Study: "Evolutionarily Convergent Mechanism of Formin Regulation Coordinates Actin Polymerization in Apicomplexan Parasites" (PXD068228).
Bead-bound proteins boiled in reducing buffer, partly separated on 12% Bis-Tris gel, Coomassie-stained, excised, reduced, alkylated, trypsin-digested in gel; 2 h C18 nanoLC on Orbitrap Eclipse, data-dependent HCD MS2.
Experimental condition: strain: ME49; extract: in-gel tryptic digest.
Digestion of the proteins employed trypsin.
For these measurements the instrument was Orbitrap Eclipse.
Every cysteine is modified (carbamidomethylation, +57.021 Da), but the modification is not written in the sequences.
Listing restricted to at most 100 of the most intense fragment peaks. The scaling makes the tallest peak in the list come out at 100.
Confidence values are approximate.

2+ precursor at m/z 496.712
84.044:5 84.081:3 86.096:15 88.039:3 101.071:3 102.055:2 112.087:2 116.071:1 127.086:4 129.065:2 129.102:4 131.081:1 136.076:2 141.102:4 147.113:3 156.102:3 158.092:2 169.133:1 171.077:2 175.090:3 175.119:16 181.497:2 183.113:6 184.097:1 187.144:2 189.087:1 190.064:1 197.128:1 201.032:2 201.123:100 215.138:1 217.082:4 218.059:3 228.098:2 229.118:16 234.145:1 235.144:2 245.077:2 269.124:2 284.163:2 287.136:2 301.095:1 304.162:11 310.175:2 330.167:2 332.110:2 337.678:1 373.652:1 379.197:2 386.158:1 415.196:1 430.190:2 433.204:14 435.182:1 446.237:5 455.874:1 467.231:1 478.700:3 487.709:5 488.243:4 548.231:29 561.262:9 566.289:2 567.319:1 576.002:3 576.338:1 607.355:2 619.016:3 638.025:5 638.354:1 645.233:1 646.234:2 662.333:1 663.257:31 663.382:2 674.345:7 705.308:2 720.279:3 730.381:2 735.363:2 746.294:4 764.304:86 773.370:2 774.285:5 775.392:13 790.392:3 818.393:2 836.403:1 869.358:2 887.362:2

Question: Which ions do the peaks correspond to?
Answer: y1+ +R at 175.119; y2+ +E at 304.162; y3+ +E at 433.204; y4+ +D at 548.231; y5+ +D at 663.257; y6+ +T at 764.304; b2+ +DL at 229.118; b3+ +T at 330.167; y1-NH3+ at 158.092; y2-NH3+ at 287.136; y3-H2O+ at 415.196; y5-NH3+ at 646.234; y6-H2O+ at 746.294; y6-H2O++ at 373.652; y7-H2O++ at 430.190; a1+ at 88.039; a2+ at 201.123; parent-H2O++ at 487.709; int. LT-CO at 187.144; int. TD-CO at 189.087; int. LT-H2O at 197.128; int. LT at 215.138; int. TD at 217.082; int. DE at 245.077; int. TDD at 332.110; E-H2O immonium at 84.044; L/I immonium at 86.096; E immonium at 102.055; R-NH3 immonium at 112.087

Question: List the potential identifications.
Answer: DLTDDEER
How sure: 0.99
Other candidates: nothing close

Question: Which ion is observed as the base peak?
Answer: It is a2+ at m/z 201.123: the first 2 residues (DL), charge 1+, minus CO.

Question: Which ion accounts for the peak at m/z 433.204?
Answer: That's y3+ at m/z 433.204, in other words the last 3 residues (EER), charge 1+.